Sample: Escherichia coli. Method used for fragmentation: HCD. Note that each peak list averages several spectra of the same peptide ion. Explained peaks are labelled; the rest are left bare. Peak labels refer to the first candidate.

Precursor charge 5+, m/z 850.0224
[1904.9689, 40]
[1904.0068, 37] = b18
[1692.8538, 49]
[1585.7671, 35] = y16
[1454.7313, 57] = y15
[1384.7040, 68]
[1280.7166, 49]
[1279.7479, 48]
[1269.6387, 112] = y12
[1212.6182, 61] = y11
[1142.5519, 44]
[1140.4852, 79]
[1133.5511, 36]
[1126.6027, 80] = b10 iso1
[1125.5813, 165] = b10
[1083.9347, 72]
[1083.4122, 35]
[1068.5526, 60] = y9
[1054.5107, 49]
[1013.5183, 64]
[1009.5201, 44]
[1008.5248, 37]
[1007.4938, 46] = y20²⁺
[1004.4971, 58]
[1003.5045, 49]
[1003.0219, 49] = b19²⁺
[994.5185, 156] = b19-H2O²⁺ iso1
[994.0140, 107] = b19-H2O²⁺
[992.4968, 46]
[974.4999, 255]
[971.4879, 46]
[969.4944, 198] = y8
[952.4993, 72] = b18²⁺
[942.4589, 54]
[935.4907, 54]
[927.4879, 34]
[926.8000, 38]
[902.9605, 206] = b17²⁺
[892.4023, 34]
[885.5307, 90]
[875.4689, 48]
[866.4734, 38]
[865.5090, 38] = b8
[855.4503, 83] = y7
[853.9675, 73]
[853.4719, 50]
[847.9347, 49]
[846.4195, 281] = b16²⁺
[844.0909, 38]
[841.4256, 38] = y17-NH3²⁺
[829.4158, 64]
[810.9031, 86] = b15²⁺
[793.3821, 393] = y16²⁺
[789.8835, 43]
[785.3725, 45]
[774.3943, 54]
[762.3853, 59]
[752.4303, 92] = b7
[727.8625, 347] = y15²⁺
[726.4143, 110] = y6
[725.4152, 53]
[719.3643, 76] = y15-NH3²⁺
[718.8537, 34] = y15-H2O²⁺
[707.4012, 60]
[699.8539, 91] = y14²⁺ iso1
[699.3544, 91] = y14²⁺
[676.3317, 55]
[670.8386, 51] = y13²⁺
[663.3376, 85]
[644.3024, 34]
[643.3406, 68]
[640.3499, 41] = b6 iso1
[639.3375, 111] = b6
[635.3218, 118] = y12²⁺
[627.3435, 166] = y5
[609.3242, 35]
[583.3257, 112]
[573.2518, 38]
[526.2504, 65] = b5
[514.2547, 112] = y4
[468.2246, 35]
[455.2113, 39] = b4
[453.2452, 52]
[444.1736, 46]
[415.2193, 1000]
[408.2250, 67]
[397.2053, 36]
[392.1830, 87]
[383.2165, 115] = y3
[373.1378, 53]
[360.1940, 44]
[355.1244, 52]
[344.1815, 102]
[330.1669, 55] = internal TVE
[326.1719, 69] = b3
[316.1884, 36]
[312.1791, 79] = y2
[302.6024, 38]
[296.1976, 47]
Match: PLDEALILEMAASHEALVTVEEN[Deamidated]AIMGGAGSGVNEVLMAHR
Confidence: 99%
Modified residues: deamidation on N23; Elemental formula: C181H297N49O62S3; Source protein: 1-deoxy-D-xylulose-5-phosphate synthase (dxs, P77488); Position in protein: 537-577; Protein's organism: Escherichia coli